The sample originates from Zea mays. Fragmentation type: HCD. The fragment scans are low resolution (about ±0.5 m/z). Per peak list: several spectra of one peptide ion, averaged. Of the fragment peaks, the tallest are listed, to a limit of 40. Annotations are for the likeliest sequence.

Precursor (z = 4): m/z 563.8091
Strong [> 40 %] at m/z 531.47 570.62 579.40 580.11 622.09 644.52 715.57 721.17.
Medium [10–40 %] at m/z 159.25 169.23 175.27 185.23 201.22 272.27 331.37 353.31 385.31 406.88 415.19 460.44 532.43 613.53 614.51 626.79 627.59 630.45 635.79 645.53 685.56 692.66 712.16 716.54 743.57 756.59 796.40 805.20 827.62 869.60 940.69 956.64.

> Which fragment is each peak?
331.37: y_3 | 460.44: y_4 | 531.47: y_5 | 644.52: y_6 | 715.57: y_7 | 406.88: y_8²⁺ | 869.60: y_9 | 353.31: b_3 | 579.40: b_11²⁺ | 692.66: b_13²⁺ | 721.17: b_14²⁺ | 805.20: b_16²⁺ | 570.62: b_11-H2O²⁺ | 635.79: b_12²⁺ or b_19-H2O³⁺ | 712.16: b_14-H2O²⁺ or y_21-H2O³⁺ | 532.43: y_5 M+1 | 645.53: y_6 M+1 | 716.54: y_7 M+1

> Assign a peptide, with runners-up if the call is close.
TNHSALATHHSILGPAIAEALK
P(correct): 0.99
Also possible: none

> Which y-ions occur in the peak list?
y3, y4, y5, y6, y7, y8 and y9.

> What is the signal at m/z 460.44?
The ion observed at m/z 460.44 is y_4. It represents the last 4 residues (EALK), charge 1+.

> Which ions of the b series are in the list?
b3, b11, b13, b14 and b16.